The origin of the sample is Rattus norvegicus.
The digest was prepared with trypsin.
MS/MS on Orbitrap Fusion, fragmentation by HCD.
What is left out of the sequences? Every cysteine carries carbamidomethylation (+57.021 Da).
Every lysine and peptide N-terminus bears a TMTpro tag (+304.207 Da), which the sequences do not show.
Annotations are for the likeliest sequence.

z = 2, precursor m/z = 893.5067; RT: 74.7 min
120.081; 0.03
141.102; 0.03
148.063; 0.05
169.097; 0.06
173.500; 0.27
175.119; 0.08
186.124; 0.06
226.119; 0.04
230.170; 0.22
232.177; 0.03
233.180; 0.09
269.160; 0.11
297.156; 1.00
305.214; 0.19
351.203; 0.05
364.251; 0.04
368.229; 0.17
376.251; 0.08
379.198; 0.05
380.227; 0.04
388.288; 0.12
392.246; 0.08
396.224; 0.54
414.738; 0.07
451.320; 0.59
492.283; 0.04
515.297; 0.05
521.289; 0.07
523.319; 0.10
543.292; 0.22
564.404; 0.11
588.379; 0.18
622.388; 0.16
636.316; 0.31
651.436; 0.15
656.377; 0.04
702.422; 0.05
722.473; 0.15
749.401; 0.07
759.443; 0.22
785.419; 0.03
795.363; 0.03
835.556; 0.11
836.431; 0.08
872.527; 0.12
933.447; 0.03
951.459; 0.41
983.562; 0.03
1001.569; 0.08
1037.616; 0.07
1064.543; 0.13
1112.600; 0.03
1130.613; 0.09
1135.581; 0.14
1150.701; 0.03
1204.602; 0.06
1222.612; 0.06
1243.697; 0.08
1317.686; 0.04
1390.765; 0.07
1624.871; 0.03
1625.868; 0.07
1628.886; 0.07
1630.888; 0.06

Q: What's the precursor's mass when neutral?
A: Computed: 1784.999 Da. Method: (m/z − 1.00728) × 2.

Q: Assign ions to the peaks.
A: y1 = 451.320 | y2 = 564.404 | y3 = 651.436 | y4 = 722.473 | y5 = 835.556 | y7 = 1037.616 | y8 = 1150.701 | b1 = 392.246 | b2 = 521.289 | b3 = 636.316 | b4 = 749.401 | b5 = 836.431 | b6 = 951.459 | b7 = 1064.543 | b8 = 1135.581 | b9 = 1222.612 | b6-H2O = 933.447 | b9-H2O = 1204.602 | b10-H2O = 1317.686 | a1 = 364.251 | intact tag = 305.214

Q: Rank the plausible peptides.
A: SEDLSDIASLK, probability 0.99

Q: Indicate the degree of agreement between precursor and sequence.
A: Compared with the calculated m/z (893.5081), the error amounts to -1.6 ppm.